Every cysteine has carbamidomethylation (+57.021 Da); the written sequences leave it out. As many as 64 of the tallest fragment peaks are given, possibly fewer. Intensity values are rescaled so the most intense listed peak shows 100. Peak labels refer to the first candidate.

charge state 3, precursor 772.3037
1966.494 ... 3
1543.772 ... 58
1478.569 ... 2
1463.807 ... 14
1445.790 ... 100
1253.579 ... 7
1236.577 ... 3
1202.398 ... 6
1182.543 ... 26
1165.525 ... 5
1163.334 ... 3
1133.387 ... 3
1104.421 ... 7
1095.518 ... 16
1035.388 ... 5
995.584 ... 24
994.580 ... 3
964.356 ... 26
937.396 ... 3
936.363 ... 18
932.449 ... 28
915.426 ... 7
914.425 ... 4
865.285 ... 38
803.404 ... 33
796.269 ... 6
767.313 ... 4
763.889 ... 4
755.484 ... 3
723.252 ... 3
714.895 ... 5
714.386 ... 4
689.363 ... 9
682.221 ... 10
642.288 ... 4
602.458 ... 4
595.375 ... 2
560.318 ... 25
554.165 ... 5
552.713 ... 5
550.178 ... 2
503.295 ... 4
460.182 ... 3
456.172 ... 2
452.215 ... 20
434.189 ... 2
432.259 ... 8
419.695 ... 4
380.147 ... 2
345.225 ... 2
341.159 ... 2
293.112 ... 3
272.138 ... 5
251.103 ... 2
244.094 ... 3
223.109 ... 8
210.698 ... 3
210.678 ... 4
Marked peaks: 865.29 (b8-H3PO4); 803.40 (y8); 932.45 (y9); 964.36 (b9-H3PO4); 1182.54 (y11); 560.32 (y6); 1095.52 (y10); 682.22 (b6); 689.36 (y7); 223.11 (internal-SY-CO); 432.26 (y4); 1253.58 (y12); 915.43 (y9-NH3); 1202.40 (b11-H2O); 796.27 (b7); 554.17 (b4); 1165.53 (y11-NH3); 1035.39 (b10-H3PO4); 272.14 (b2); 914.43 (y9-H2O); 503.30 (y5); 1133.39 (b10); 244.09 (internal-EN); 293.11 (internal-YE); 345.23 (y3); 380.15 (internal-SYE); 251.10 (internal-SY); 341.16 (b3-H3PO4)
Rank 1: RDS(ph)DGANS(ph)VASYENEGASGIR [almost certain]
Molecular formula: C85H137N29O43P2 | Mass error: -0.3 ppm | Protein's organism: Homo sapiens | Neutral mass: 2313.889 Da | Residues whose order the peaks leave open: R1-D2, S3-D4, G5-A6, S8-V9, G19-R21

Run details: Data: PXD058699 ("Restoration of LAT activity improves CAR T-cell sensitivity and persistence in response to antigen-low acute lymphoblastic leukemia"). Taxonomy: Homo sapiens. For digestion, trypsin was used. The spectra were recorded on Q Exactive HF-X. Processing: isotope clusters collapsed and converted to charge 1; other peaks left as measured.